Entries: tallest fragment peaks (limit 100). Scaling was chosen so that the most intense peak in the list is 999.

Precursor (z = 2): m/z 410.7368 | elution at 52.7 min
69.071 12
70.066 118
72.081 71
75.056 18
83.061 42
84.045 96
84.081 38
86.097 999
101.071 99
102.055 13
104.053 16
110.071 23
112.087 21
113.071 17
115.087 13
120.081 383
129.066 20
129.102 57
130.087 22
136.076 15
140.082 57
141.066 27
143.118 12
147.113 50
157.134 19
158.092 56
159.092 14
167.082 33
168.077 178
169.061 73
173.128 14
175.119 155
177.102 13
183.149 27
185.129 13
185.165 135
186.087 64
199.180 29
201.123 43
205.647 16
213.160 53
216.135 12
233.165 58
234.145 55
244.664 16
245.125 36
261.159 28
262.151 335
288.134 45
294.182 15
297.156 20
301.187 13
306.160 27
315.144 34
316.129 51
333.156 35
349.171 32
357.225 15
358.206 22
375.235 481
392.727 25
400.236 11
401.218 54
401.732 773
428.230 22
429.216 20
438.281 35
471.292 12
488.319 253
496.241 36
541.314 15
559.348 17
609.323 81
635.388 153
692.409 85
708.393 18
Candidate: QGFLLSR (almost certain, 99%)
Modifications: none
Monoisotopic mass: 819.4603 Da
Error: -1.5 ppm
Explained intensity: 76%
Cleavages seen: 6 of 6
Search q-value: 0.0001
Measured neutral mass: 819.459 Da
Stretches of unproven order: none
Ions assigned:
y1 175.119
y2 262.151
y3 375.235
y4 488.319
y4++ 244.664
y5 635.388
y6 692.409
b2 186.087
b3 333.156
y2-NH3 245.125
y3-H2O 357.225
y3-NH3 358.206
y4-NH3 471.292
b2-H2O 168.077
b2-NH3 169.061
b3-H2O 315.144
b3-NH3 316.129
b4-H2O 428.230
b4-NH3 429.216
b5-H2O 541.314
a1 101.071
a2 158.092
p-H2O++ 401.732
int LS-CO 173.128
int LS 201.123
int FL-CO 233.165
int FL 261.159
imm Q-NH3 84.045
imm L/I 86.097
imm R-NH3 112.087
imm F 120.081

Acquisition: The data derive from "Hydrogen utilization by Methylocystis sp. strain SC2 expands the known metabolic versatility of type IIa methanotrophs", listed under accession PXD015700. This one is from Methylocystis hydrogenophila. The sample: strain: SC2; material: cells. The protease used was trypsin. MS instrument: Q Exactive.